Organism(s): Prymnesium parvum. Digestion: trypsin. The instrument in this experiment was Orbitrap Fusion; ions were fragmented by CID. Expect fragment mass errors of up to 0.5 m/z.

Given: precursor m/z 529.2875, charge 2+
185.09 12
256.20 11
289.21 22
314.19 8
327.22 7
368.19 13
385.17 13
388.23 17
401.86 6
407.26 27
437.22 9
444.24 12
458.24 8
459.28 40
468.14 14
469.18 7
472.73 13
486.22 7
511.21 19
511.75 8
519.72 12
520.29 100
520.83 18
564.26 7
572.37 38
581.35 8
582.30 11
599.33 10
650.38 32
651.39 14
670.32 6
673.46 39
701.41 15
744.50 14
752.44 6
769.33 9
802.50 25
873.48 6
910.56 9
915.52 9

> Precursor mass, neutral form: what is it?
1056.560 Da = 2 × (m/z − 1.00728).

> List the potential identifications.
#1 AAGNATIAVNR (confidence 0.99)

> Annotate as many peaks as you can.
mz,ion
289.21,y2
314.19,b4
368.19,b5-NH3
385.17,b5
388.23,y3
459.28,y4
468.14,b6-H2O
486.22,b6
520.29,precursor-H2O²⁺
572.37,y5
581.35,b7-H2O
582.30,b7-NH3
599.33,b7
670.32,b8
673.46,y6
744.50,y7
752.44,b9-NH3
769.33,b9
915.52,y9